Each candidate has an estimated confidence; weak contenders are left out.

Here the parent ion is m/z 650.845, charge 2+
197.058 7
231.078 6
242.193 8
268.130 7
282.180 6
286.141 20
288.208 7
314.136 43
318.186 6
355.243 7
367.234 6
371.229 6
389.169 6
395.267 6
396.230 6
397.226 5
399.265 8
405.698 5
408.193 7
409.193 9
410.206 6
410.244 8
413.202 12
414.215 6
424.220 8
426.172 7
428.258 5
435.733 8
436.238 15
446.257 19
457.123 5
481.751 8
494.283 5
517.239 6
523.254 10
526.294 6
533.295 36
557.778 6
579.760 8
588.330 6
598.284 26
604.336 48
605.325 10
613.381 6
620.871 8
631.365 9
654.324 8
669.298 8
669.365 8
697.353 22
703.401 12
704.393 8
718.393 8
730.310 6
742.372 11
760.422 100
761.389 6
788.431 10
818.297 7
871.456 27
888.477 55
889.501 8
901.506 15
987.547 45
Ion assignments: 446.257 y4; 533.295 y5 +S; 604.336 y6 +A; 703.401 y7 +V; 760.422 y8 +G; 888.477 y9 +Q; 987.547 y10 +V; 494.283 y10++; 314.136 b3 +[Formyl]-EGV; 413.202 b4 +V; 598.284 b6 +QG; 697.353 b7 +V; 428.258 y4-H2O; 871.456 y9-NH3; 435.733 y9-H2O++; 197.058 b2-H2O; 523.254 b5-H2O; 286.141 a3
Likeliest peptide: [Formyl]-EGVVQGVASVAEK, 90%
Modified residues: formylation on the N-terminus; Molecular formula: C55H93N15O21; Explained intensity: 59%; Backbone bonds with an ion: 7 of 12; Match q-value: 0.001; Source protein: Beta-synuclein (SNCB, Q16143); Position in protein: 46-58; Observed mass: 1299.675 Da

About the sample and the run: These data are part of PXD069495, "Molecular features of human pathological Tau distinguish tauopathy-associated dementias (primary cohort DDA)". The sample is from Homo sapiens. Sample conditions: material: cerebral cortex; clinical group: Alzheimer disease; extract: sarkosyl-insoluble fraction. The peptides result from digestion with trypsin. The instrument was timsTOF Pro.